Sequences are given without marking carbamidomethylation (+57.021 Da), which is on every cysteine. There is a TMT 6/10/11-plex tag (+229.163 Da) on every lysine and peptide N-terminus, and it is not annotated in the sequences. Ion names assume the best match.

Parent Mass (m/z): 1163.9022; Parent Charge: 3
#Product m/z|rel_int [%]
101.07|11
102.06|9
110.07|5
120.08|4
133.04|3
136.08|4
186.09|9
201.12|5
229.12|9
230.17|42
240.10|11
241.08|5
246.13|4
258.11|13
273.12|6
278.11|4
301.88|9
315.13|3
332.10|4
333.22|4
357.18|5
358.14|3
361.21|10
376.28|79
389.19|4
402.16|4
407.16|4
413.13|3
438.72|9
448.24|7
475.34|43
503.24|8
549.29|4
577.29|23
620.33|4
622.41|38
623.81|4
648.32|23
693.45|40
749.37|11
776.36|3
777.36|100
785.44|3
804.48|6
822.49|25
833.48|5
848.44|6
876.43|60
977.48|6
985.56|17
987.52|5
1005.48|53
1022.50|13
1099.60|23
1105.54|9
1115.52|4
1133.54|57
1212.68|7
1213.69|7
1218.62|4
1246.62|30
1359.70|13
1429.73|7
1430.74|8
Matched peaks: 376.28: y1, 475.34: y2, 622.41: y3, 693.45: y4, 822.49: y5, 985.56: y6, 1099.60: y7, 1212.68: y8, 1429.73: y10, 361.21: b1, 448.24: b2, 577.29: b3, 648.32: b4, 777.36: b5, 876.43: b6, 1005.48: b7, 1133.54: b8, 1246.62: b9, 1359.70: b10, 804.48: y5-H2O, 1115.52: b8-H2O, 333.22: a1, 549.29: a3, 620.33: a4, 749.37: a5, 848.44: a6, 977.48: a7, 1105.54: a8, 1218.62: a9, 186.09: int(GQ), 201.12: int(LS), 229.12: int(EV), 240.10: int(EQ-H2O), 258.11: int(EQ), 273.12: int(SGQ), 278.11: int(NY), 315.13: int(GQE), 332.10: int(NGC), 357.18: int(VEQ), 358.14: int(DANG), 402.16: int(SGQE), 407.16: int(NYE), 101.07: imm(Q), 102.06: imm(E), 120.08: imm(F), 133.04: imm(C(cam)), 136.08: imm(Y), 230.17: cleaved tag, 1213.69: y8 iso1, 1430.74: y10 iso1
Assignment: MSEAEVEQLLSGQEDANGCINYEAFVK - 99%
Mods: only the fixed ones
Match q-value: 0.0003
Protein match: Myosin light chain 4 (Myl4, P09541)
Protein positions: 162-188
Species: Mus musculus
Measured neutral mass: 3488.685 Da

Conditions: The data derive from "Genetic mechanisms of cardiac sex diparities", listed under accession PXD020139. The biological material was derived from Mus musculus. Experimental condition: material: heart; mixed conditions: sexes and strains or genotypes in one TMT set; fraction: 3. Digestion: trypsin. Instrument: Q Exactive HF (fragmentation by HCD).